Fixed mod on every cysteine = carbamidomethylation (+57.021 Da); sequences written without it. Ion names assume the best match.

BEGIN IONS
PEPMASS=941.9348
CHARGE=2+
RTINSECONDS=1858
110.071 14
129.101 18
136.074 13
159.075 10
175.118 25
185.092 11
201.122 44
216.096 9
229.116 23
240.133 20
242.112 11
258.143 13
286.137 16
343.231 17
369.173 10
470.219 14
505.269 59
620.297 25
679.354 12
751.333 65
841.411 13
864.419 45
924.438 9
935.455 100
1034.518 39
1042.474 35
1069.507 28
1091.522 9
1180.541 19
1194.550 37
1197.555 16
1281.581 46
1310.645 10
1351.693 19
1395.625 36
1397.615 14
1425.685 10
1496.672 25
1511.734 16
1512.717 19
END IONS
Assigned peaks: 175.118 [y1 +R]; 505.269 [y5]; 620.297 [y6 +D]; 751.333 [y7 +M]; 864.419 [y8 +I]; 935.455 [y9 +A]; 1034.518 [y10 +V]; 1194.550 [y11 +C]; 1281.581 [y12 +S]; 1395.625 [y13 +N]; 1496.672 [y14 +T]; 229.116 [b2 +DL]; 286.137 [b3 +G]; 369.173 [b4-H2O]; 470.219 [b5-H2O]; 201.122 [a2]; 258.143 [a3]; 159.075 [int. GT]; 216.096 [int. TN]
Candidate: DLGTTNSCVAIMDGTTAR 99%
Modified residues: only the fixed ones; Chemical formula: C74H127N23O30S2; Calculated mass: 1881.8561 Da; Mass error: -0.5 ppm; Share of listed intensity explained: 66%; Backbone bonds with an ion: 13 of 17; Neutral mass: 1881.855 Da; Residues whose order the peaks leave open: D1-L2, G14-A17

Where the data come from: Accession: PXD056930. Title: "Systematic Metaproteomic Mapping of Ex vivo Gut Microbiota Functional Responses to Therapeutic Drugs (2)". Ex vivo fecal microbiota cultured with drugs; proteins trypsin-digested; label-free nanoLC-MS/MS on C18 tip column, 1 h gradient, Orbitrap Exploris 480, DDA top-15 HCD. Recorded for this sample: organism: human gut metagenome; material: feces (ex vivo cultured gut microbiota). The protease here was trypsin. Instrument: Orbitrap Exploris 480, HCD.